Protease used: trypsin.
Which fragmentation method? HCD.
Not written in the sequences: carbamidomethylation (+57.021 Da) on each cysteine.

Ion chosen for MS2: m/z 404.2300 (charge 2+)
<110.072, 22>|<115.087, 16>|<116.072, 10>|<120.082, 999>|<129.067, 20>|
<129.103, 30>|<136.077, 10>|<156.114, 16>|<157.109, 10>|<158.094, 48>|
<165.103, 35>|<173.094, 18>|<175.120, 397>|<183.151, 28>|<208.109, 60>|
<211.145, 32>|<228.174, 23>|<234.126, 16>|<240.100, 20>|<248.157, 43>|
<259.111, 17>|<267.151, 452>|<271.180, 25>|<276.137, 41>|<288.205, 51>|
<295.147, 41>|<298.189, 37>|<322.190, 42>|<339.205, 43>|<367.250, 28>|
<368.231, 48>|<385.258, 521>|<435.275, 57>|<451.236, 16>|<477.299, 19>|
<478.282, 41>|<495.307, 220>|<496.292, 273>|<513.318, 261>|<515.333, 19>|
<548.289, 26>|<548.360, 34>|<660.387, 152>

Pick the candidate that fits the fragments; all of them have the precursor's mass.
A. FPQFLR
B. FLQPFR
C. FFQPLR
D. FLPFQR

C. Matching b and y ions: 4 for A, 3 for B, 6 for C and 2 for D.

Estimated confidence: firm, 99%
Matched peaks: 120.082 (immonium F), 157.109 (y1-H2O), 158.094 (y1-NH3), 175.120 (y1), 183.151 (int PL-CO), 211.145 (int PL), 267.151 (a2), 271.180 (y2-NH3), 276.137 (int FQ), 288.205 (y2), 295.147 (b2), 339.205 (int QPL), 367.250 (y3-H2O), 368.231 (y3-NH3), 385.258 (y3), 495.307 (y4-H2O), 496.292 (y4-NH3), 513.318 (y4), 660.387 (y5)